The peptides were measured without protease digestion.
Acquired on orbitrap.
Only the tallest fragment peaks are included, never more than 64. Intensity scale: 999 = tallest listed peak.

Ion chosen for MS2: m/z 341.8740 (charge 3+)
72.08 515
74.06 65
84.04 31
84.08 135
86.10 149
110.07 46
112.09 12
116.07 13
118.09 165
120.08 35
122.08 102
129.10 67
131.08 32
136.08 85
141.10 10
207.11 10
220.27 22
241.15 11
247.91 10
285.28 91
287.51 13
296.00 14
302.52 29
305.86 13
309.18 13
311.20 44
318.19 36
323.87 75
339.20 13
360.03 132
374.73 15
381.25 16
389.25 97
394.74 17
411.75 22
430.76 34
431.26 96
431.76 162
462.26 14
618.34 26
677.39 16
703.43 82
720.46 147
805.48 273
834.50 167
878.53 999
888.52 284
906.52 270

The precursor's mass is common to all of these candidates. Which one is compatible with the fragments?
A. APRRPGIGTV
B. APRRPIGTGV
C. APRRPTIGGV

(A)
The number of matched b and y ions is 6 for A, 4 for B and 3 for C.

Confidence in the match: 0.99
Fragment ions: imm. V at 72.08, imm. T at 74.06, imm. L/I at 86.10, imm. R-NH3 at 112.09, y1+ at 118.09, a2+ at 141.10, b4++ at 241.15, b6++ at 318.19, b7++ at 374.73, b6-NH3+ at 618.34, b8+ at 805.48, a9+ at 878.53, b9-H2O+ at 888.52, b9+ at 906.52